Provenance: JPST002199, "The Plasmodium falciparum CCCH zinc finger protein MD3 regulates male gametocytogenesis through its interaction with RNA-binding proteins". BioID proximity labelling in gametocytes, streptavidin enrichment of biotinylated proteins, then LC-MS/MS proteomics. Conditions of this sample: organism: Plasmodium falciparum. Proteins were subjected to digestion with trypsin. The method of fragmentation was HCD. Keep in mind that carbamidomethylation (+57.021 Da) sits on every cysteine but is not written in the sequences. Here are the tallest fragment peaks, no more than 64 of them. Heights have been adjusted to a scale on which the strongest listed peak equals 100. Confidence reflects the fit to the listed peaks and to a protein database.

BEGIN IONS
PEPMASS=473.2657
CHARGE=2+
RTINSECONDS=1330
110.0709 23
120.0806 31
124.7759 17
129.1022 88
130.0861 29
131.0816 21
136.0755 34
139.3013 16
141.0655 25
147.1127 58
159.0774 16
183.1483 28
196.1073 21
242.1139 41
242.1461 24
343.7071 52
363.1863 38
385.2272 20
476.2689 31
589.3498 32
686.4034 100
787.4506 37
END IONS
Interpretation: GTTPILSEK
Match confidence: 0.99
PTMs: none; Formula: C41H72N10O15; Calculated mass: 944.5179 Da; Share of listed intensity explained: 75%; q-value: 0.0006; Precursor neutral mass: 944.517 Da; Residues the ladder does not order: G1-T2, S7-E8
Peak assignments: 686.40 -> y6 | 129.10 -> y1-18 | 147.11 -> y1 | 343.71 -> y6(2+) | 242.11 -> b3-18 | 363.19 -> y3 | 787.45 -> y7 | 589.35 -> y5 | 476.27 -> y4 | 130.09 -> y1-17 | 141.07 -> b2-18 | 131.08 -> a2 | 385.23 -> y7-18(2+) | 159.08 -> b2